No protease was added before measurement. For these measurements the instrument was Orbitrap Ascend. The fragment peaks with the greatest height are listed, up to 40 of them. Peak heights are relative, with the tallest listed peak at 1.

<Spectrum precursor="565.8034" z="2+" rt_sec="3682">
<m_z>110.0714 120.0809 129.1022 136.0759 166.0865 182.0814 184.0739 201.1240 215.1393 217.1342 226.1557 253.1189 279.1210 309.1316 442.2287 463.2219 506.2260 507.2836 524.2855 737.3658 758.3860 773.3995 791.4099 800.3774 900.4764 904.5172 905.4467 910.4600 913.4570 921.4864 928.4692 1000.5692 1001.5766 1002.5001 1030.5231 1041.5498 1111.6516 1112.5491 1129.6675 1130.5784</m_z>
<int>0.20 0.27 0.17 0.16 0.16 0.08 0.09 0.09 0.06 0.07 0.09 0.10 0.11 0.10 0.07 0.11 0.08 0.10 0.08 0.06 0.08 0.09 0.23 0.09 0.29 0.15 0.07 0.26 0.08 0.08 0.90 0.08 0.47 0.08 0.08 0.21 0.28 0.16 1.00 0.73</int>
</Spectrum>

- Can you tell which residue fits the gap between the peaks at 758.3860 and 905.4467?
  Gap 147.0607: phenylalanine (F), residue mass 147.0684.

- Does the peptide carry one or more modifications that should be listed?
  Nope.

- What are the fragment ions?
  524.2855 -> y_5, 758.3860 -> y_7, 905.4467 -> y_8, 1002.5001 -> y_9, 226.1557 -> b_2, 791.4099 -> b_7, 928.4692 -> b_8, 1041.5498 -> b_9, 773.3995 -> b_7-18, 910.4600 -> b_8-18, 900.4764 -> a_8, 110.0714 -> immonium H, 120.0809 -> immonium F

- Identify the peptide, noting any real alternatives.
  KPFFSPSHIA
Est. probability: 99%
Alternatives: none found

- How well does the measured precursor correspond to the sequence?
  The computed m/z is 565.8033; the error is therefore +0.2 ppm.

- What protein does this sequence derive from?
  Asporin (ASPN, Q9BXN1), residues 16 to 25.

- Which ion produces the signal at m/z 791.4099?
  That's b_7 at m/z 791.4099, in other words the first 7 residues (KPFFSPS), charge 1+.